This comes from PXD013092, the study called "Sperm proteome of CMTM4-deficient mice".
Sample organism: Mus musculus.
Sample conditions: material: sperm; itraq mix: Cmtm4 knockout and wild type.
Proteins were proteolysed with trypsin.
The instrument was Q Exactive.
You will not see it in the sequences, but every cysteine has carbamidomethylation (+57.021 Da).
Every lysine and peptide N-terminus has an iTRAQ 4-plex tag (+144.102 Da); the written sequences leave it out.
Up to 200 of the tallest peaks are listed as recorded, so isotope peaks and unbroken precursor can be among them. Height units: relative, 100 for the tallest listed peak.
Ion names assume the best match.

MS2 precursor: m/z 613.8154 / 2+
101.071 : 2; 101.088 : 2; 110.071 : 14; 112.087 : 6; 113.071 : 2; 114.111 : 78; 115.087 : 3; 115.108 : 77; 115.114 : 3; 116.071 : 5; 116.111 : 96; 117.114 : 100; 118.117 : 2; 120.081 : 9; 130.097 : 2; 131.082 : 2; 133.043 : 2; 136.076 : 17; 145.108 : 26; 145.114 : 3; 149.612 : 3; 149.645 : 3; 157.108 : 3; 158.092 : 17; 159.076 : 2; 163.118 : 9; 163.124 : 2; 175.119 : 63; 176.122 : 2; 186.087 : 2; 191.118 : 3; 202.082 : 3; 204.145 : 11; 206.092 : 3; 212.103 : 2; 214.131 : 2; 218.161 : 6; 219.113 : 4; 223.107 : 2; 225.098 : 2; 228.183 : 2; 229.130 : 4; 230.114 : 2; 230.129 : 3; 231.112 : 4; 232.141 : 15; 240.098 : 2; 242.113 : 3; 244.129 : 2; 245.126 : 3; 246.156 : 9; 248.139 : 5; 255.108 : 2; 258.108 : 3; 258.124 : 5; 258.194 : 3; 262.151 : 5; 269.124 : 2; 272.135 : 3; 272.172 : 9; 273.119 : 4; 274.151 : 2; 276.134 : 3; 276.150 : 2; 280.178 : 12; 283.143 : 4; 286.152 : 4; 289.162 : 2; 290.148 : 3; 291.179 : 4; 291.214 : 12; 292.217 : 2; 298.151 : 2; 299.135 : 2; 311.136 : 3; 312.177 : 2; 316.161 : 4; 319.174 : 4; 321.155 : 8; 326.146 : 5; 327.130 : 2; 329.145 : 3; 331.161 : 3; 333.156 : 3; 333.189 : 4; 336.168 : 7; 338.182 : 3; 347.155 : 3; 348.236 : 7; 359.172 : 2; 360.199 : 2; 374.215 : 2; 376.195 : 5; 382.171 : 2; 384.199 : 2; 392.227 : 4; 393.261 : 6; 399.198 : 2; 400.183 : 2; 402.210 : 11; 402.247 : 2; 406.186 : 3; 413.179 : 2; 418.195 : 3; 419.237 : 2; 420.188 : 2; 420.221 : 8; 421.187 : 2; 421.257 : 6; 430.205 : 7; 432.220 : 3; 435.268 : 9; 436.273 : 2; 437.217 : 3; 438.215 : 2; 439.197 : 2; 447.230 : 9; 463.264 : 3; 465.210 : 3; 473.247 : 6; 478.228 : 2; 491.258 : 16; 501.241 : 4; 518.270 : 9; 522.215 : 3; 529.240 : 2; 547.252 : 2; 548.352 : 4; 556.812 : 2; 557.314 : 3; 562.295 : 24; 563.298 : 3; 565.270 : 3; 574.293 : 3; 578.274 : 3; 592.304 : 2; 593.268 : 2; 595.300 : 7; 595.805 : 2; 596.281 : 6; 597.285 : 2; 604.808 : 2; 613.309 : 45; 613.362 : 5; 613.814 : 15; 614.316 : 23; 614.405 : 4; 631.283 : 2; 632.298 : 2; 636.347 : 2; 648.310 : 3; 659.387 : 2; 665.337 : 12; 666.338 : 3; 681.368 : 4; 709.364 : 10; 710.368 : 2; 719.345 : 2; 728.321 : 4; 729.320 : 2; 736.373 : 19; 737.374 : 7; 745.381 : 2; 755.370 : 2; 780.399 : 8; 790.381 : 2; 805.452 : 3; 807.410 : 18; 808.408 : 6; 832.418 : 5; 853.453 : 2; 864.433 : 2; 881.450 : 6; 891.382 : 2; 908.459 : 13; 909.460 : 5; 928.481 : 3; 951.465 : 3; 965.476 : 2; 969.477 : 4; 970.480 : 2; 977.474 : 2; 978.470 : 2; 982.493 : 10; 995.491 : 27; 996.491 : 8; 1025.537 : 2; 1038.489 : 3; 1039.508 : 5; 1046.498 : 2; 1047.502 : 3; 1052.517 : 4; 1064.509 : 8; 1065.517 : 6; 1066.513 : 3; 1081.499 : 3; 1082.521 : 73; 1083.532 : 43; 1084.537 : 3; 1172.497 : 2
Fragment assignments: 175.119 [y1+ +R], 246.156 [y2+ +A], 333.189 [y3+ +S], 447.230 [y4+ +N], 518.270 [y5+ +A], 665.337 [y6+ +F], 736.373 [y7+ +A], 807.410 [y8+ +A], 908.459 [y9+ +T], 995.491 [y10+ +S], 232.141 [b1+ +S], 319.174 [b2+ +S], 420.221 [b3+ +T], 491.258 [b4+ +A], 562.295 [b5+ +A], 709.364 [b6+ +F], 780.399 [b7+ +A], 1052.517 [b10+ +NSA], 157.108 [y1-H2O+], 158.092 [y1-NH3+], 229.130 [y2-NH3+], 316.161 [y3-NH3+], 430.205 [y4-NH3+], 501.241 [y5-NH3+], 648.310 [y6-NH3+], 719.345 [y7-NH3+], 790.381 [y8-NH3+], 977.474 [y10-H2O+], 402.210 [b3-H2O+], 473.247 [b4-H2O+], 204.145 [a1+], 291.179 [a2+], 392.227 [a3+], 463.264 [a4+], 681.368 [a6+], 604.808 [prec-H2O++], 613.814 [prec++], 131.082 [int(SA-CO)], 159.076 [int(SA)], 186.087 [int(AN)], 191.118 [int(AF-CO)], 202.082 [int(NS)], 219.113 [int(AF)], 244.129 [int(TAA)], 255.108 [int(ANS-H2O)], 273.119 [int(ANS)], 290.148 [int(AAF)], 331.161 [int(STAA)], 333.156 [int(FAN)], 420.188 [int(FANS)], 112.087 [immonium R-NH3], 120.081 [immonium F], 145.108 [whole tag], 114.111 [tag reporter], 115.108 [tag reporter], 115.114 [tag reporter], 116.111 [tag reporter], 117.114 [tag reporter], 118.117 [tag reporter iso1], 176.122 [y1+ iso1], 563.298 [b5+ iso1], 666.338 [y6+ iso1], 710.368 [b6+ iso1], 737.374 [y7+ iso1], 808.408 [y8+ iso1], 909.460 [y9+ iso1], 978.470 [y10-H2O+ iso1], 996.491 [y10+ iso1]
Interpretation: SSTAAFANSAR (99%)
Modified residues: only the fixed ones
Molecular formula: C48[13C]3H83N16[15N]O18
Monoisotopic mass: 1225.6173 Da
Precursor error: -0.9 ppm
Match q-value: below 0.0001
Protein: EF-hand calcium-binding domain-containing protein 3 (Efcab3, Q80X60)
Position in protein: 194-204
Measured neutral mass: 1225.616 Da